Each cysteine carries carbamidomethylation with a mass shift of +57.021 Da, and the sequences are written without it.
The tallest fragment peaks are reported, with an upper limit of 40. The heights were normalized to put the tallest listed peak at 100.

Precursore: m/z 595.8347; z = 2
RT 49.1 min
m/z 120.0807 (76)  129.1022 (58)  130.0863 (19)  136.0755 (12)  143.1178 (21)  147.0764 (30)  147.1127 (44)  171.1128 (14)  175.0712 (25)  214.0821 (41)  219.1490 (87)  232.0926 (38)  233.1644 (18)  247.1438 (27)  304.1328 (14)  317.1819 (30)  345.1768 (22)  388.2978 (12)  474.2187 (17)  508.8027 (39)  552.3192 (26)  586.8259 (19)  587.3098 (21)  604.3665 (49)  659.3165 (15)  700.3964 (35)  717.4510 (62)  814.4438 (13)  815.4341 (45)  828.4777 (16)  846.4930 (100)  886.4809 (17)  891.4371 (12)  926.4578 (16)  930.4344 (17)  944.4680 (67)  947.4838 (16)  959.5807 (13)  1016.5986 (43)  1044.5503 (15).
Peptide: SSGLEITDKIK
Estimated probability: 0.99
Mods: none | Calculated monoisotopic mass: 1189.6554 Da | Precursor mass error: -0.5 ppm | Intensity explained: 59% | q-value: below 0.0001 | Protein: Isoleucine--tRNA ligase (ileS, A0A6N2TT18) | Stretches of unproven order: T7-I10
Interpreted peaks: 147.1127: y_1+ | 604.3665: y_5+ | 717.4510: y_6+ | 846.4930: y_7+ | 959.5807: y_8+ | 1016.5986: y_9+ | 508.8027: y_9++ | 552.3192: y_10++ | 175.0712: b_2+ | 232.0926: b_3+ | 345.1768: b_4+ | 474.2187: b_5+ | 1044.5503: b_10+ | 129.1022: y_1-H2O+ | 130.0863: y_1-NH3+ | 828.4777: y_7-H2O+ | 214.0821: b_3-H2O+ | 147.0764: a_2+ | 317.1819: a_4+ | 586.8259: precursor-H2O++ | 143.1178: int(GL-CO) | 171.1128: int(GL)

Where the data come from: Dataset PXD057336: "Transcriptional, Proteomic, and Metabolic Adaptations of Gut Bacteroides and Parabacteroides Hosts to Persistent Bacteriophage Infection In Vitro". The digest was prepared with trypsin. For these measurements the instrument was Orbitrap Exploris 480 and fragmentation was done by HCD.